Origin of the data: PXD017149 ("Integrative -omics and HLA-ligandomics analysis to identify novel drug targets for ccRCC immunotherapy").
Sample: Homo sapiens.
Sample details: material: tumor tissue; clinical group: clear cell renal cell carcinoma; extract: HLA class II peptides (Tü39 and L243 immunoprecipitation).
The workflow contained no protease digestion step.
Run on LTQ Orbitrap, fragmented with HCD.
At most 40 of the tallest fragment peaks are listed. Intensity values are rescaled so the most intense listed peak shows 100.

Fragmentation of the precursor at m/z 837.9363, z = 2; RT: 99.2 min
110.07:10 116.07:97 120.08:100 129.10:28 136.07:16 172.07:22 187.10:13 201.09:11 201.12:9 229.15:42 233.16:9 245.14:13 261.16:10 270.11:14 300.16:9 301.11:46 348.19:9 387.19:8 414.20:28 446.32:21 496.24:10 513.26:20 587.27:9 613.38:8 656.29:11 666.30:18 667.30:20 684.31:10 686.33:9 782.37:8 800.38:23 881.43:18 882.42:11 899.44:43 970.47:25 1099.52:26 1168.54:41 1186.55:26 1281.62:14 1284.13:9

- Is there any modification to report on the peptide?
  No, none to report.

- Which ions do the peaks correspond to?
  116.07 y1 +P
229.15 y2 +L
172.07 b2 +NG
301.11 b3 +E
414.20 b4 +L
513.26 b5 +V
800.38 b8 +TEG
899.44 b9 +V
970.47 b10 +A
1099.52 b11 +E
1186.55 b12 +S
496.24 b5-17
782.37 b8-18
881.43 b9-18
1168.54 b12-18
1281.62 b13-18
201.09 internal-AE
201.12 internal-VT
233.16 internal-LF-28
261.16 internal-LF
300.16 internal-GEL
348.19 internal-SLF
387.19 internal-VTEG
120.08 immonium F

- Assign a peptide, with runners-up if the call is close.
  1) NGELVTEGVAESLFLP | 0.99

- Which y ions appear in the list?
  y1 and y2.

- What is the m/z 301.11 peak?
  Ion: b3. m/z: 301.11. Corresponds to the first 3 residues (NGE), charge 1+.